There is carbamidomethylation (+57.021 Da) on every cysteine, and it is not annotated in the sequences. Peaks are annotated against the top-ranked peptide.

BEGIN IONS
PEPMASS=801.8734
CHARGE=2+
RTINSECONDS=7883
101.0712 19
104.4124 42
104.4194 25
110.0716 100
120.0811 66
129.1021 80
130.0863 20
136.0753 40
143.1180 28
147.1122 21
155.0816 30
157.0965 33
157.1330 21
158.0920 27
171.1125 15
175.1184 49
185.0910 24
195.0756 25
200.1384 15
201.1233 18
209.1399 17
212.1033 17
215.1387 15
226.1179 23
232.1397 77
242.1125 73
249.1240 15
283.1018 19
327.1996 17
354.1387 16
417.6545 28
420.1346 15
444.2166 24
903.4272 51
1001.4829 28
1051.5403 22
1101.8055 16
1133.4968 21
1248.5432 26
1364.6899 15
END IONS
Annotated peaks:
175.1184 → y1
232.1397 → y2
444.2166 → y4
903.4272 → y8
1248.5432 → y11
185.0910 → b2
242.1125 → b3
158.0920 → y1-NH3
157.0965 → a2
120.0811 → imm(F)
Assignment: SPGIDTEPNFTPDGR - 0.99
Modified residues: none
Formula: C68H103N19O26
Calculated mass: 1601.7322 Da
Error: +0.1 ppm
Explained intensity: 36%
Cleavages seen: 7 of 14
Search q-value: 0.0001
From protein: Tol-Pal system protein TolB (tolB, Q7WFN4)
Residues: 296-310
Species: Bordetella bronchiseptica
Observed mass: 1601.732 Da
Residues whose order the peaks leave open: S1-P2, D5-E7, P8-T11, P12-D13

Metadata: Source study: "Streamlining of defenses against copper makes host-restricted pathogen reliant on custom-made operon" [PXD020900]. The specimen is from Bordetella bronchiseptica. The study examines how Bordetella species cope with copper excess. Bacteria grown in Stainer-Scholte medium with or without 2 mM CuSO4 were analysed by shotgun proteomics of soluble and insoluble fractions to find copper-induced proteins. Sample details: material: cells; medium: Stainer-Scholte medium. Protease used: trypsin. Instrument = Q Exactive.